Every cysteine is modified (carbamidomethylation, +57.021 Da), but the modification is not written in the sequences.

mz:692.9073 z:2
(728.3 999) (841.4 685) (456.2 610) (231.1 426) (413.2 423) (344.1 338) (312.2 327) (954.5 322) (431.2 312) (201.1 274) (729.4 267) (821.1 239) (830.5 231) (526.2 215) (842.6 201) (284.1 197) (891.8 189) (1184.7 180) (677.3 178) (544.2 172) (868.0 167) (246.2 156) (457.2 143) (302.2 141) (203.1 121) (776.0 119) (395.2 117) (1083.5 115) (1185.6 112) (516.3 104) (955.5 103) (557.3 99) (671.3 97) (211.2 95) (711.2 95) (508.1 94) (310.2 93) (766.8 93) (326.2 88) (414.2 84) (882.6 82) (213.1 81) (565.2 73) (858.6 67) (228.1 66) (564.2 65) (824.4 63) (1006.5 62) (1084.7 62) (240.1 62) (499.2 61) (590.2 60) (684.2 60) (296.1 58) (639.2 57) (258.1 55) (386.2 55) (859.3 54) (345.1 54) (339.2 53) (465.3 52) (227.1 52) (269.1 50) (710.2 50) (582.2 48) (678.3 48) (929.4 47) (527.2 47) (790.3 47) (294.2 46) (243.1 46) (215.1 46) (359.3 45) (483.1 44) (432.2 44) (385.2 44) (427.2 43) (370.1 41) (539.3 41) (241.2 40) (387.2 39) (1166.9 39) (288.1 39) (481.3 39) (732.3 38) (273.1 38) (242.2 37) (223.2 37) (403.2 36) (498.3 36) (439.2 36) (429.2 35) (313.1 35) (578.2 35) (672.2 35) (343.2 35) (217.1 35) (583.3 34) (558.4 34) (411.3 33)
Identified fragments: 728.3 -> y7 | 841.4 -> y8 | 456.2 -> y4 | 413.2 -> b4-H2O | 954.5 -> y9 | 431.2 -> b4 | 201.1 -> b2 | 729.4 -> y7 13C | 526.2 -> b5-H2O | 284.1 -> b3-H2O | 1184.7 -> y11 | 544.2 -> b5 | 246.2 -> y2 | 457.2 -> y4 13C | 302.2 -> b3 | 1083.5 -> y10 | 1185.6 -> y11 13C | 516.3 -> a5 | 955.5 -> y9 13C | 557.3 -> y5 | 671.3 -> y6 | 414.2 -> b4-H2O 13C | 228.1 -> y2-H2O | 824.4 -> y8-NH3 | 1084.7 -> y10 13C | 639.2 -> b6-H2O | 929.4 -> b9 | 527.2 -> b5-H2O 13C | 359.3 -> y3 | 432.2 -> b4 13C | 539.3 -> y5-H2O | 403.2 -> a4 | 439.2 -> y4-NH3 | 672.2 -> y6 13C | 558.4 -> y5 13C
Assignment: SITELIGNTPIVK (confidence 99%)
Elemental formula: C62H109N15O20
Theoretical neutral mass: 1383.7973 Da
Precursor mass error: +2.0 ppm
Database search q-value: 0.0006
Termini: one end was not made by the enzyme

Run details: The sample originates from Bacillus subtilis subsp. subtilis NCIB 3610 = ATCC 6051 = DSM 10. Sample details: strain: NCIB 3610; material: pellicle biofilm cells; time: 28 h. Proteins were cut into peptides with trypsin. Tandem mass spectra were obtained by HCD. Fragments were measured at unit resolution, so match them within 0.5 m/z.